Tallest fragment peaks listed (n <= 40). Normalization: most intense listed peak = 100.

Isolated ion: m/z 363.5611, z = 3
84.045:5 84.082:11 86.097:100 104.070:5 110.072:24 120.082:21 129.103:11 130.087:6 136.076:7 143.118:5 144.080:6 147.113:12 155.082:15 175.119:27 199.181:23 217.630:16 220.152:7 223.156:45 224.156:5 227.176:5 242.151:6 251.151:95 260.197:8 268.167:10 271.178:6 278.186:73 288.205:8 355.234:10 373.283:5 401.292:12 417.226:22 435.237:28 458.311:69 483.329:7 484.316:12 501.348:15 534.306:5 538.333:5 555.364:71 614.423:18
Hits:
1. HLPSVPGLLR | 99%
Molecular formula: C50H85N15O12
Monoisotopic mass: 1087.6502 Da
Mass error: +10.3 ppm
Explained intensity: 76%
Bonds covered: 7 of 9
From protein: Amine oxidase [flavin-containing] B (MAOB, P27338)
Position in protein: 485-494
Organism: Homo sapiens
Neutral mass: 1087.661 Da
Order not fixed by the main ion series: H1-L2, P3-S4
Peaks accounted for:
86.10  imm(L/I)
110.07  imm(H)
155.08  internal PG
175.12  y1
199.18  internal LL-CO
223.16  a2
227.18  internal LL
251.15  b2
268.17  internal PGL
271.18  y2-NH3
278.19  y5++
288.21  y2
401.29  y3
417.23  b4-H2O
435.24  b4
458.31  y4
534.31  b5
538.33  y5-NH3
555.36  y5

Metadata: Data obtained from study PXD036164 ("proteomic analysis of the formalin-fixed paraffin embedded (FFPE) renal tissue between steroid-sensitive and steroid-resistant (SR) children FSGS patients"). The material is from Homo sapiens. Digestion: trypsin. Instrument and fragmentation method: Q Exactive HF, HCD.